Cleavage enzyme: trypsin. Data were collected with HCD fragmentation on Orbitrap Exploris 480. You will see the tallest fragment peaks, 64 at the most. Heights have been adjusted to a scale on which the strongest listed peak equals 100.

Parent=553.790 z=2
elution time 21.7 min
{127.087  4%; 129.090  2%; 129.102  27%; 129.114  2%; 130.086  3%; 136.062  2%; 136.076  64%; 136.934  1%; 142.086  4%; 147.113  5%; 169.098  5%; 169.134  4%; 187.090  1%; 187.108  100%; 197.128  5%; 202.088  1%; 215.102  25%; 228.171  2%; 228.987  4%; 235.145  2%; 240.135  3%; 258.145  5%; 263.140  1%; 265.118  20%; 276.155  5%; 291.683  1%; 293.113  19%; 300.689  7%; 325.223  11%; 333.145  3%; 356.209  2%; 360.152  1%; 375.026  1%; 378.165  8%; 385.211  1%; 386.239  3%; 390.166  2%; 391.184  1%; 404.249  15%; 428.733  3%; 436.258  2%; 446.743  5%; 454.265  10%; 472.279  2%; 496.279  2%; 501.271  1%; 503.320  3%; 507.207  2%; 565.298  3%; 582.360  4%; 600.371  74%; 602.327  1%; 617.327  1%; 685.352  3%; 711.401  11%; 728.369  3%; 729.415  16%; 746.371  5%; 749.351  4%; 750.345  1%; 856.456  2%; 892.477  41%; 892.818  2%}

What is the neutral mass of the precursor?
The m/z less the proton mass (1.00728), all multiplied by 2, is 1105.565 Da.

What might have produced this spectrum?
DVYEPVKEK (99%)

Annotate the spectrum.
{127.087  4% [unknown]; 129.090  2% [unknown]; 129.102  27% [y1-H2O]; 129.114  2% [unknown]; 130.086  3% [y1-NH3]; 136.062  2% [unknown]; 136.076  64% [Imm-Y]; 136.934  1% [unknown]; 142.086  4% [unknown]; 147.113  5% [y1]; 169.098  5% [unknown]; 169.134  4% [internal-PV-CO]; 187.090  1% [unknown]; 187.108  100% [a2]; 197.128  5% [internal-PV]; 202.088  1% [unknown]; 215.102  25% [b2]; 228.171  2% [internal-VK]; 228.987  4% [unknown]; 235.145  2% [internal-VY-CO]; 240.135  3% [unknown]; 258.145  5% [y2-H2O]; 263.140  1% [internal-VY]; 265.118  20% [internal-YE-CO]; 276.155  5% [y2]; 291.683  1% [y5-H2O++]; 293.113  19% [internal-YE]; 300.689  7% [y5++]; 325.223  11% [internal-PVK]; 333.145  3% [unknown]; 356.209  2% [y6-H2O++]; 360.152  1% [b3-H2O]; 375.026  1% [unknown]; 378.165  8% [b3]; 385.211  1% [unknown]; 386.239  3% [y3-H2O]; 390.166  2% [internal-YEP]; 391.184  1% [unknown]; 404.249  15% [y3]; 428.733  3% [unknown]; 436.258  2% [unknown]; 446.743  5% [y7++]; 454.265  10% [internal-EPVK]; 472.279  2% [unknown]; 496.279  2% [y8++]; 501.271  1% [unknown]; 503.320  3% [y4]; 507.207  2% [b4]; 565.298  3% [unknown]; 582.360  4% [y5-H2O]; 600.371  74% [y5]; 602.327  1% [unknown]; 617.327  1% [unknown]; 685.352  3% [unknown]; 711.401  11% [y6-H2O]; 728.369  3% [unknown]; 729.415  16% [y6]; 746.371  5% [unknown]; 749.351  4% [unknown]; 750.345  1% [unknown]; 856.456  2% [unknown]; 892.477  41% [y7]; 892.818  2% [unknown]}

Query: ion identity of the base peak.
m/z 187.108 is identified as a2, representing the first 2 residues (DV), charge 1+, minus CO.

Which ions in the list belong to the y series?
y1, y2, y3, y4, y5, y6, y7 and y8.

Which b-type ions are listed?
b2, b3 and b4.

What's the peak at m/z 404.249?
The signal at m/z 404.249 corresponds to y3, namely the last 3 residues (KEK), charge 1+.